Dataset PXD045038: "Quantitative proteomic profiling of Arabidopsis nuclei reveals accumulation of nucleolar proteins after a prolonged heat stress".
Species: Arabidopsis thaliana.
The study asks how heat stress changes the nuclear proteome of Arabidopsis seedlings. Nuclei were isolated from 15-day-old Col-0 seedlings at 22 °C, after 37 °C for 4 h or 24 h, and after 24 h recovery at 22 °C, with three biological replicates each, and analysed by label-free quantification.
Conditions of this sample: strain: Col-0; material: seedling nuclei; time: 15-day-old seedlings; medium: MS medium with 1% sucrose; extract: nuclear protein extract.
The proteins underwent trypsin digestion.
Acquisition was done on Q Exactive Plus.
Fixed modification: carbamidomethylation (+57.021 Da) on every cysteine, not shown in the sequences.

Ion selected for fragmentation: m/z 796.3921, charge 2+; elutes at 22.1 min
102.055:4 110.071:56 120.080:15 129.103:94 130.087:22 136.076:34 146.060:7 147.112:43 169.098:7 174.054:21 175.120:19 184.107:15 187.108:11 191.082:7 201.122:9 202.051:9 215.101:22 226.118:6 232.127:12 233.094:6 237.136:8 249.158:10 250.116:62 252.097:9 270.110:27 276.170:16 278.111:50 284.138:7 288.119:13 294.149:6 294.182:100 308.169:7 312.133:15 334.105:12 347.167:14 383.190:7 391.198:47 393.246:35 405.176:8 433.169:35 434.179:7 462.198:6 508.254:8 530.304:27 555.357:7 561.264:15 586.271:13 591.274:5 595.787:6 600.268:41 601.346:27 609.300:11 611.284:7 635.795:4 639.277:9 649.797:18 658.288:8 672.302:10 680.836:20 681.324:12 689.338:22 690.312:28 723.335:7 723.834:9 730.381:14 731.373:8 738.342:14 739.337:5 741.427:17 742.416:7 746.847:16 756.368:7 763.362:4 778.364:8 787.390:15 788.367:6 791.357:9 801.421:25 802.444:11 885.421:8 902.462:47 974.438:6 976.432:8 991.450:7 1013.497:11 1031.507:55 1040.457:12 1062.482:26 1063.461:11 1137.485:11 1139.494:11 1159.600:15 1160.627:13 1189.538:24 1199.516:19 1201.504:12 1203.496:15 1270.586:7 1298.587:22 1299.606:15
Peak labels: y1 +K at 147.112, y2 +F at 294.182, y3 +V at 393.246, y4 +H at 530.304, y5 +A at 601.346, y6 +E at 730.381, y7 +A at 801.421, y8 +T at 902.462, y9 +E at 1031.507, y10 +K at 1159.600, y11^2+ +W[+31.9898] at 689.338, y12^2+ +D at 746.847, b2 +VD at 215.101, b3 +W[+31.9898] at 433.169, b4 +K at 561.264, b5 +E at 690.312, b6 +T at 791.357, b8 +AE at 991.450, b9 +A at 1062.482, b10 +H at 1199.516, b10^2+ at 600.268, b11 +V at 1298.587, b11^2+ at 649.797, b12^2+ +F at 723.335, y1-H2O at 129.103, y1-NH3 at 130.087, y2-H2O at 276.170, y9-H2O at 1013.497, y11-NH3^2+ at 680.836, y12-NH3^2+ at 738.342, b5-H2O at 672.302, a2 at 187.108, a3 at 405.176, a6 at 763.362, p-H2O^2+ at 787.390, AHV internal at 308.169, W[+31.9898]K internal at 347.167, DW[+31.9898]K internal at 462.198, immonium E at 102.055, immonium H at 110.071, immonium F at 120.080, b12^2+ isotope at 723.834
Peptide: VDW[+31.9898]KETAEAHVFK
P(correct): 0.90
Calculated monoisotopic mass: 1590.7678 Da
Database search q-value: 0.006
Measured neutral mass: 1590.770 Da